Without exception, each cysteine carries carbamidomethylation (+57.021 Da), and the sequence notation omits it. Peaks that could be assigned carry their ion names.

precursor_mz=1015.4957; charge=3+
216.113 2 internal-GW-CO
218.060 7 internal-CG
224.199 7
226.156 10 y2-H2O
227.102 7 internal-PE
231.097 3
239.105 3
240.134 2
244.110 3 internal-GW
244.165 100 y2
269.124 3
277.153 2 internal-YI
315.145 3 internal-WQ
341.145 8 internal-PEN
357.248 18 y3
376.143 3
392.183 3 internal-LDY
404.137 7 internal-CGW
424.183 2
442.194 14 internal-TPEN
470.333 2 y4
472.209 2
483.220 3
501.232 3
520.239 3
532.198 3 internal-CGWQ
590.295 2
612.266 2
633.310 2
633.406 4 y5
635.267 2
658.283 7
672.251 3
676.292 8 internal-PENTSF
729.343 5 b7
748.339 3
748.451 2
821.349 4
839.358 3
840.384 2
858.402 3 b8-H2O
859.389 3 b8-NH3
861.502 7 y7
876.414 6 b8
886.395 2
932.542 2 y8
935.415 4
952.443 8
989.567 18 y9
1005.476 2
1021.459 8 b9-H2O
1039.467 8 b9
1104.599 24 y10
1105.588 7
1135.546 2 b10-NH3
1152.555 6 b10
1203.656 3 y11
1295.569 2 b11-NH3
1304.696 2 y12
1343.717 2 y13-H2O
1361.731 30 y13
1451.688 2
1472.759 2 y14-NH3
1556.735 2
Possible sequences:
#1 VTPENTSFYICGWQGTVDGALDYLIPK [confident]
Modifications: only the fixed ones; Monoisotopic mass: 3043.4637 Da; Bonds covered: 15 of 26; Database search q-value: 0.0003; Precursor neutral mass: 3043.465 Da; Order not shown by the fragments: V1-S7, C11-Q14, L21-D22, P26-K27

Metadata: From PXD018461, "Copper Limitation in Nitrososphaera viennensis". The sample was obtained from Nitrososphaera viennensis EN76. Experimental condition: strain: EN76; material: cells; treatment: copper limitation (TETA chelator); time: 13 days; extract: TRIzol protein extract. The protease here was trypsin. Instrument for these spectra: Q Exactive Plus. The software merged each recognised isotope cluster into one peak at charge 1.